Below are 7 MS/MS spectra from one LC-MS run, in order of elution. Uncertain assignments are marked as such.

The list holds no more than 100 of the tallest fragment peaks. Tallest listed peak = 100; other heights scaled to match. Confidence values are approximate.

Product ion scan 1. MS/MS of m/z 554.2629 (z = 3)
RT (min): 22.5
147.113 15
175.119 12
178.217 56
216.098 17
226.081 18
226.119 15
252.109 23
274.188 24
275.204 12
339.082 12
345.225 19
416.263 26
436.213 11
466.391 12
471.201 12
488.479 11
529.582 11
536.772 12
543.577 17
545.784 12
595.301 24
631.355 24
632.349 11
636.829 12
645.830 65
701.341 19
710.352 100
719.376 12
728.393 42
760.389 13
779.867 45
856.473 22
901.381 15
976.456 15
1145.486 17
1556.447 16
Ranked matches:
- KDPSQESEENTAAVR, probability 99%
Cleavages seen: 7 of 14
Protein match: Na(+)/dicarboxylate cotransporter 3 (SLC13A3, Q8WWT9)
Protein's organism: Homo sapiens
Observed mass: 1659.767 Da
Explained peaks: 175.119 is y1, 226.119 is b2-H2O, 274.188 is y2, 345.225 is y3, 416.263 is y4, 436.213 is y8-H2O²⁺, 631.355 is y6, 760.389 is y7, 901.381 is b8, 976.456 is y9

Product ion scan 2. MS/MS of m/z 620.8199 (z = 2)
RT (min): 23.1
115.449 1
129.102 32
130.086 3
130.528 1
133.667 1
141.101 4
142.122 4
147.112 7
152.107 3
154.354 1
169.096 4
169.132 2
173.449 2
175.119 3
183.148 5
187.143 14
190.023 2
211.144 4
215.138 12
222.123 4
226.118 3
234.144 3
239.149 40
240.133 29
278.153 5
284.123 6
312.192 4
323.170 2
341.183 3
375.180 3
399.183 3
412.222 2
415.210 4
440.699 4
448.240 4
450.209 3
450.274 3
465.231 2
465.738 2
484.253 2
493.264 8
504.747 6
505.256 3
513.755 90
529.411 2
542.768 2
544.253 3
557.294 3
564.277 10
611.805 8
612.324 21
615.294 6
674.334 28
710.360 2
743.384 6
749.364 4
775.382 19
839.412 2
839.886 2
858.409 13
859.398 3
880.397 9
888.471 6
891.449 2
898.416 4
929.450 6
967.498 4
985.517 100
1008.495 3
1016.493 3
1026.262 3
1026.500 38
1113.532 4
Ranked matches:
- LTPADKAEHMK, probability 99%
Cleavages seen: 10 of 10
Protein match: Lipid droplet-regulating VLDL assembly factor AUP1 (AUP1, Q9Y679)
Protein's organism: Homo sapiens
Observed mass: 1239.625 Da
Explained peaks: 129.102 is y1-H2O, 130.086 is y1-NH3, 147.112 is y1, 187.143 is a2, 215.138 is b2, 278.153 is y2, 284.123 is internal-PAD, 312.192 is b3, 415.210 is y3, 465.231 is y8²⁺, 504.747 is y9-H2O²⁺, 513.755 is y9²⁺, 544.253 is y4, 564.277 is y10²⁺, 611.805 is p-H2O²⁺, 615.294 is y5, 743.384 is y6, 858.409 is y7, 929.450 is y8, 1008.495 is y9-H2O, 1026.500 is y9

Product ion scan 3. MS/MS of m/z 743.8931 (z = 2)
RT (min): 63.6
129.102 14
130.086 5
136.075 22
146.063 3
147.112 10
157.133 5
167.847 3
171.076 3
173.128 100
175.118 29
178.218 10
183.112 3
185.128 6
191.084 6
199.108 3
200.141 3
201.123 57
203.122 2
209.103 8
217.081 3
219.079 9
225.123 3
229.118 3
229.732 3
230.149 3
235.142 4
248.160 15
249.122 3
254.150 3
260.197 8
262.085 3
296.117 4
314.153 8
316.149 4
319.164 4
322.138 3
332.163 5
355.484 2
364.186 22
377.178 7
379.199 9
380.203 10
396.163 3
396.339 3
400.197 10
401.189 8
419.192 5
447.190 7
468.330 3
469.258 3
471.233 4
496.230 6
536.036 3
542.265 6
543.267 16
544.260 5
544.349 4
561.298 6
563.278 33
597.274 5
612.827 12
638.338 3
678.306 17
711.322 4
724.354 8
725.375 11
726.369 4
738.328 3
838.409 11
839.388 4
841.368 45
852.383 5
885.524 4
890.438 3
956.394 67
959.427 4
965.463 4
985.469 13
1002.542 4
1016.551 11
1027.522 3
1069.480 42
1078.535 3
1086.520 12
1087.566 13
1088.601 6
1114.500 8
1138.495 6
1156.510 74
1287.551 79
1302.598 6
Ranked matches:
- YVHAMNNLGNILK, probability 90%
Cleavages seen: 7 of 12
Protein match: Protein O-mannosyl-transferase TMTC4 (TMTC4, Q5T4D3)
Protein's organism: Homo sapiens
Observed mass: 1485.772 Da
Explained peaks: 129.102 is y1-H2O, 130.086 is y1-NH3, 136.075 is Y immonium, 147.112 is y1, 235.142 is a2, 260.197 is y2, 400.197 is b3, 471.233 is b4, 544.349 is y5, 612.827 is y11²⁺, 1016.551 is y9, 1114.500 is b10
Apparently also in the isolation window: TVMSLDYDSVSDR/2 at m/z 744.34, with 175.118 is y1, 201.123 is b2, 332.163 is b3, 377.178 is y3, 419.192 is b4, 563.278 is y5, 678.306 is y6, 841.368 is y7, 956.394 is y8, 1069.480 is y9, 1156.510 is y10, 1287.551 is y11

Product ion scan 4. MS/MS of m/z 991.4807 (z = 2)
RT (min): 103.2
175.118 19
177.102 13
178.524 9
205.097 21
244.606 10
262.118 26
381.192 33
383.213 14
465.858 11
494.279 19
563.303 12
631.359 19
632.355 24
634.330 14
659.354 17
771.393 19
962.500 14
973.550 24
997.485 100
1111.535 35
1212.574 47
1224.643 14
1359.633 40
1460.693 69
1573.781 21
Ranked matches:
- GFGFITFTNPEHASVAMR, probability 99%
Cleavages seen: 12 of 17
Protein match: RNA-binding protein 3 (RBM3, P98179)
Protein's organism: Homo sapiens
Observed mass: 1980.947 Da
Explained peaks: 175.118 is y1, 177.102 is a2, 205.097 is b2, 262.118 is b3, 563.303 is y5, 634.330 is y6, 771.393 is y7, 997.485 is y9, 1111.535 is y10, 1212.574 is y11, 1359.633 is y12, 1460.693 is y13, 1573.781 is y14

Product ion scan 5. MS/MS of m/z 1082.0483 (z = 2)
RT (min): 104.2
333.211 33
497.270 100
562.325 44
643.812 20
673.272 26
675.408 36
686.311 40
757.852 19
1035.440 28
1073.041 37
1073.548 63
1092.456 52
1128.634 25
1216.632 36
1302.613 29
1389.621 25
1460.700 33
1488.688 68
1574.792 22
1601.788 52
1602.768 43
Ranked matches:
- REEEEFNTGPLSVLTQSVK, probability 90%
Cleavages seen: 8 of 18
Protein match: Small nuclear ribonucleoprotein Sm D2 (SNRPD2, P62316)
Protein's organism: Homo sapiens
Observed mass: 2162.082 Da
Explained peaks: 333.211 is y3, 562.325 is y5, 673.272 is b5, 675.408 is y6, 686.311 is b12-H2O²⁺, 1035.440 is b8, 1073.041 is p-H2O²⁺, 1073.548 is p-NH3²⁺, 1092.456 is b9, 1302.613 is b11, 1389.621 is b12, 1460.700 is a13, 1488.688 is b13, 1601.788 is b14

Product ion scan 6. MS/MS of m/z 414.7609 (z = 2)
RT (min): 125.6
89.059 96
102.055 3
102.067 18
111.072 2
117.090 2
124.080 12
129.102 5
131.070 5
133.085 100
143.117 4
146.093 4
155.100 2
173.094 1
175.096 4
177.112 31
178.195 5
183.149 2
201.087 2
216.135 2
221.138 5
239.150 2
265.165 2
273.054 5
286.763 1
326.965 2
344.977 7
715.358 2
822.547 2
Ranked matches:
- KSGRKPR, probability 60%
Observed mass: 827.507 Da
Explained peaks: 216.135 is b2

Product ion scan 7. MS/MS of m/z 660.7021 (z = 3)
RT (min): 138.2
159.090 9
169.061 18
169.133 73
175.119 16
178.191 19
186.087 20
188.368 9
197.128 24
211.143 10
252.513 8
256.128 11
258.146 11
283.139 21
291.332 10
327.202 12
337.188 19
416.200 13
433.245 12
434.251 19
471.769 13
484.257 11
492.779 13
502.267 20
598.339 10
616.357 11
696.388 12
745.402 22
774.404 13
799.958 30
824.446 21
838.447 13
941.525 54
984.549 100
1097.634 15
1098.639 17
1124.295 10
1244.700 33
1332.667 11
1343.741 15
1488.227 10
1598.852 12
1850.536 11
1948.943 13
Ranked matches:
- ANPVPASVFLPLYHDLVK, probability 90%
Cleavages seen: 7 of 17
Protein match: Protein FAM161A (FAM161A, Q3B820)
Protein's organism: Homo sapiens
Observed mass: 1979.084 Da
Explained peaks: 169.061 is b2-NH3, 186.087 is b2, 256.128 is internal-PAS, 258.146 is internal-ASV, 283.139 is b3, 492.779 is y8²⁺, 502.267 is internal-PASVF, 745.402 is b14-NH3²⁺, 774.404 is y6, 799.958 is y14²⁺, 984.549 is y8, 1097.634 is y9, 1098.639 is y9 13C, 1244.700 is y10

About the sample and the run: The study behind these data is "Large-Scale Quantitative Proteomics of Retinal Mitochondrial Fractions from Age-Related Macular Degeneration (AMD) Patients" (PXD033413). Species sampled: Homo sapiens. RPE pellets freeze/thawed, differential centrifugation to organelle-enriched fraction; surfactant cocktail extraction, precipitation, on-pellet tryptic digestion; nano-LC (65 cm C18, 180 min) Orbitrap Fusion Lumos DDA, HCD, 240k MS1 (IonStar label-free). Conditions of this sample: material: retinal pigment epithelium, organelle-enriched fraction; clinical group: no AMD (Minnesota Grading System stage 1). Proteolytic enzyme: trypsin. The experiment used Orbitrap Fusion Lumos as its mass spectrometer.